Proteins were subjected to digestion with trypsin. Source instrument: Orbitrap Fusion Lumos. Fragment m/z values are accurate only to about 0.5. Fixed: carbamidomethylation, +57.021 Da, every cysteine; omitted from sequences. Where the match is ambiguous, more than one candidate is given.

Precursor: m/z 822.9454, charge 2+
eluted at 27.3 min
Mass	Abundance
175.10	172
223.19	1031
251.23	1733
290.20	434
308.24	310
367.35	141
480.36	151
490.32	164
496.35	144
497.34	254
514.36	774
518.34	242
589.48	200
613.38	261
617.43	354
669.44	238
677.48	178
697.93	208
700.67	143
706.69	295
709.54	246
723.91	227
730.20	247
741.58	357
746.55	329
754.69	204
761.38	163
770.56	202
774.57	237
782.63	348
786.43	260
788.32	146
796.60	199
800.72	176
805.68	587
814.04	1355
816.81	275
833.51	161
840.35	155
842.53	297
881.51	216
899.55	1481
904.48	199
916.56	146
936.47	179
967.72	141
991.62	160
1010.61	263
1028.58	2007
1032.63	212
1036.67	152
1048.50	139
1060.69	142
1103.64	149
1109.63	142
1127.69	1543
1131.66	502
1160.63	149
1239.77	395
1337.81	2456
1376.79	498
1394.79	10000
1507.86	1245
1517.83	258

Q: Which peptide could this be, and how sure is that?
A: HLGPIVEGTQVPNGAR, confident

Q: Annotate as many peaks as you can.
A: 223.19 (a2) | 251.23 (b2) | 290.20 (b3-H2O) | 308.24 (b3) | 496.35 (y5-H2O) | 497.34 (y5-NH3) | 514.36 (y5) | 518.34 (b5) | 589.48 (a6) | 613.38 (y6) | 617.43 (b6) | 669.44 (y13++) | 697.93 (y14++) | 741.58 (y7) | 746.55 (b7) | 754.69 (y15++) | 814.04 (parent-H2O++) | 842.53 (y8) | 881.51 (y9-H2O) | 899.55 (y9) | 1010.61 (y10-H2O) | 1028.58 (y10) | 1032.63 (b10) | 1109.63 (y11-H2O) | 1127.69 (y11) | 1131.66 (b11) | 1337.81 (y13) | 1376.79 (y14-H2O) | 1394.79 (y14) | 1507.86 (y15)

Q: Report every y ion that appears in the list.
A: y5, y6, y7, y8, y9, y10, y11, y13, y14 and y15.

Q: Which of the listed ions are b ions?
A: b2, b3, b5, b6, b7, b10 and b11.

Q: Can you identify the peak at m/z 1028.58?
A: The signal at m/z 1028.58 corresponds to y10, namely the last 10 residues (EGTQVPNGAR), charge 1+.